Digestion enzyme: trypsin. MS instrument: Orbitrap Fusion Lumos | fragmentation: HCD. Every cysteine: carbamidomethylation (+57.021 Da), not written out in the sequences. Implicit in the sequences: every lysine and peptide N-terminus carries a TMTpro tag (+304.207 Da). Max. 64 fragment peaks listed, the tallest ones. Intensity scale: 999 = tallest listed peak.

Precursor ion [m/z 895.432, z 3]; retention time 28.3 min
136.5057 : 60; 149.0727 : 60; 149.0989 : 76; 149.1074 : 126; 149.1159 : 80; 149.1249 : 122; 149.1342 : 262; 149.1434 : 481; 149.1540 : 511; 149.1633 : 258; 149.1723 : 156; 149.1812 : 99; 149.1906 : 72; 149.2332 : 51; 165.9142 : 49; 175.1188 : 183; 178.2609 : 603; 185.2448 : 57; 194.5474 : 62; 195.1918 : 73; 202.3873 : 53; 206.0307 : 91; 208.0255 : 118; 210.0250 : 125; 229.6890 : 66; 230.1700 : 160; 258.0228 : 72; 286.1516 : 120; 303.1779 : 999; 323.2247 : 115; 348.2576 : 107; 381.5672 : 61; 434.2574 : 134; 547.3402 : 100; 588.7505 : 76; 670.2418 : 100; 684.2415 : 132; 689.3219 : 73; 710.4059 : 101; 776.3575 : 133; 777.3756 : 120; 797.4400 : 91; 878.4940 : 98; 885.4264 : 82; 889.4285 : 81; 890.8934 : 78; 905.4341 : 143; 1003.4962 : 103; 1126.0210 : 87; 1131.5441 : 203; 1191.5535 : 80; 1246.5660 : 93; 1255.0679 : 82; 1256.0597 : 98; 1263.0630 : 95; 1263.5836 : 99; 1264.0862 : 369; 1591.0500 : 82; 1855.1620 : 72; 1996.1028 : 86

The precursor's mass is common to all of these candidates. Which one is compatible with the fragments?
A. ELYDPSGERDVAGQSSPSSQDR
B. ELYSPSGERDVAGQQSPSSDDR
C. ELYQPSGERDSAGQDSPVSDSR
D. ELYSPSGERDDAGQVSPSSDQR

D - ELYSPSGERDDAGQVSPSSDQR. Matched b and y ions stand at 7 for A, 7 for B, 5 for C and 15 for D.

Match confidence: firm, 99%
Assigned peaks: 175.12 = y1; 286.15 = y2-17; 303.18 = y2; 434.26 = b1; 547.34 = b2; 689.32 = y6; 710.41 = b3; 776.36 = y7; 777.38 = b11^2; 797.44 = b4; 889.43 = p-18^3; 905.43 = b14^2; 1003.50 = y9; 1126.02 = y21^2; 1131.54 = y11; 1191.55 = b20^2; 1246.57 = y12